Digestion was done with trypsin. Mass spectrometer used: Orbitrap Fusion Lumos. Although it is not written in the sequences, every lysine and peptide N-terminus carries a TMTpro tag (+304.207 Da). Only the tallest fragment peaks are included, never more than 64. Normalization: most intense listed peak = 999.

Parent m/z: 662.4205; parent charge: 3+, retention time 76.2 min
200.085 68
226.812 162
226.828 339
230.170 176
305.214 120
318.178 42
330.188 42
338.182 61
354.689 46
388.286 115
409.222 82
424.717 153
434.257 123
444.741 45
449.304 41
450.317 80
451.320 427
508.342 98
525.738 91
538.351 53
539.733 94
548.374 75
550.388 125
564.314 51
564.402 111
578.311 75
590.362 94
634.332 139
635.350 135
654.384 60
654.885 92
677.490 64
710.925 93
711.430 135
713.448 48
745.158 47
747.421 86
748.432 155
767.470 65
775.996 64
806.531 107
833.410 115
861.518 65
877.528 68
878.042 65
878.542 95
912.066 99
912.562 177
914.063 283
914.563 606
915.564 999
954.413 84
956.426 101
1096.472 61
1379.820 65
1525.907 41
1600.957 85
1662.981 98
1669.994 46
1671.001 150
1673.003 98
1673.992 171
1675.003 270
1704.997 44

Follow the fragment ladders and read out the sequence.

Precursor (3+) at m/z 662.4205: neutral mass 1984.240 Da.

y ions: C-terminus first, starting mass water plus a proton (19.018):
y1 451.320: +432.302 = K(+304.21)
y2 564.402: +113.082 = L/I
y3 677.490: +113.088 = L/I
y4 806.531: +129.041 = E
Remainder from the last y ion to MH+: 1178.72 = a gap (residues unknown)

Reading from the N-terminal end, the b series starts at a proton (1.007):
b1 434.257: +433.250 = E with the terminal +304.21
b3 634.332: +200.075 = a gap (could be A + E, or C + P, in either order)
b4 747.421: +113.089 = L/I

The complement of y 806.531 lies 432.30 from b 747.421: K(+304.21)

From these steps alone: E[gap 200.075]LKELLK. L stands for leucine or isoleucine, which have the same mass.

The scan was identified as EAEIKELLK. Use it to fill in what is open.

200.075 = AE (calculated 200.080)
Calculated mass 1984.239 Da; observed 1984.240 Da.

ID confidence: secure
Peaks accounted for:
mz,ion
305.214,intact tag
434.257,b1
451.320,y1
564.402,y2
590.362,b5++
634.332,b3
654.885,b6++
677.490,y3
711.430,b7++
747.421,b4
806.531,y4